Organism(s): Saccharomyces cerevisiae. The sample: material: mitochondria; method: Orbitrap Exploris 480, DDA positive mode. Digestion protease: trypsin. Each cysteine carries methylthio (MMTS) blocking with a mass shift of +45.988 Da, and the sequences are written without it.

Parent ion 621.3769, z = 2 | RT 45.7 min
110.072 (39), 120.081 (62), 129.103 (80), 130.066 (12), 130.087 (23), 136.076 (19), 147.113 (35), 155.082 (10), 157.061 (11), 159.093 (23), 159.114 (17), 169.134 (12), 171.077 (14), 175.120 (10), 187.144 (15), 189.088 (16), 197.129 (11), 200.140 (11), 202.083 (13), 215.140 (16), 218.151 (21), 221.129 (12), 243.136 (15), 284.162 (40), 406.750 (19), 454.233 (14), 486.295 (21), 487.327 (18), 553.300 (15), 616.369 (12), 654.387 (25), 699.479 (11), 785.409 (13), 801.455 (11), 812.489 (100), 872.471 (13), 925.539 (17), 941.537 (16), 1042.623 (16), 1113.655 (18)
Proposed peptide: KAEDVLVGLVAK
Confidence in the match: almost certain
Mods: none; Chemical formula: C56H100N14O17; Matched intensity: 29%; Bond coverage: 7 of 11; Order not shown by the fragments: E3-V5, L6-V7, G8-L9
Peak assignments: 129.103 = y1-H2O, 130.087 = y1-NH3, 147.113 = y1, 200.140 = b2, 218.151 = y2, 487.327 = y5, 699.479 = y7, 925.539 = b9, 1042.623 = y10, 1113.655 = y11